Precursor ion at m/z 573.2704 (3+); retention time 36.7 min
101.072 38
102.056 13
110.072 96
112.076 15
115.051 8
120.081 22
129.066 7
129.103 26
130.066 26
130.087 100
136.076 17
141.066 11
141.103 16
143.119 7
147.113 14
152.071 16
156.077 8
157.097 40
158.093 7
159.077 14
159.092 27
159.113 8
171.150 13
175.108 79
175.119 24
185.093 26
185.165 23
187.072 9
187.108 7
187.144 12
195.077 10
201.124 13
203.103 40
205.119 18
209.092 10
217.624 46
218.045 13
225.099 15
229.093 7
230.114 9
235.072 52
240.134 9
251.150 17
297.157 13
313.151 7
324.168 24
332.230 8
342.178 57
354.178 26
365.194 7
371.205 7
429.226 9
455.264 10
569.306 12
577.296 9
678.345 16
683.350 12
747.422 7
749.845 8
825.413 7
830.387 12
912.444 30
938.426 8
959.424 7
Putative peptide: TTQK[GG]WEM[Oxidation]NNIHSV (very strong)
Molecular formula: C72H112N22O25S; Precursor error: +0.2 ppm; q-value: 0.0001; Protein: N-acetylgalactosaminyltransferase 7 (GALNT7, Q86SF2); Location: 645-657; Measured neutral mass: 1716.789 Da; Stretches of unproven order: Q3-W5, S12-V13
Assignments: imm Q (101.07) | imm E (102.06) | imm H (110.07) | imm W (159.09) | a2 (175.11) | b2-H2O (185.09) | y2-H2O (187.11) | b2 (203.10) | y2 (205.12) | b3-H2O (313.15) | y3-H2O (324.17) | y3 (342.18) | NIH internal (365.19) | y4 (455.26) | y5 (569.31) | y6 (683.35) | y11-NH3++ (749.85) | y7 (830.39) | y8 (959.42)

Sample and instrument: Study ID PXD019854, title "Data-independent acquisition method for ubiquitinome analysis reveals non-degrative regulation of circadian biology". The sample derives from Homo sapiens. Lysis in SDC buffer, reduction/alkylation, trypsin/LysC digestion; basic reversed-phase fractionation into 96 fractions concatenated into pools; K-ε-GG antibody diGly enrichment; nanoLC (50 cm C18) on Q Exactive HF-X, DDA Top12 HCD for library. Conditions of this sample: strain: U2OS; material: cells; treatment: MG132 (proteasome inhibitor); dose: 10 µM; time: 4 h; medium: DMEM with 10% fetal bovine serum; extract: diGly (K-ε-GG) antibody enrichment; fraction: pool P2. Digestion was done with trypsin. Fragmentation type: HCD.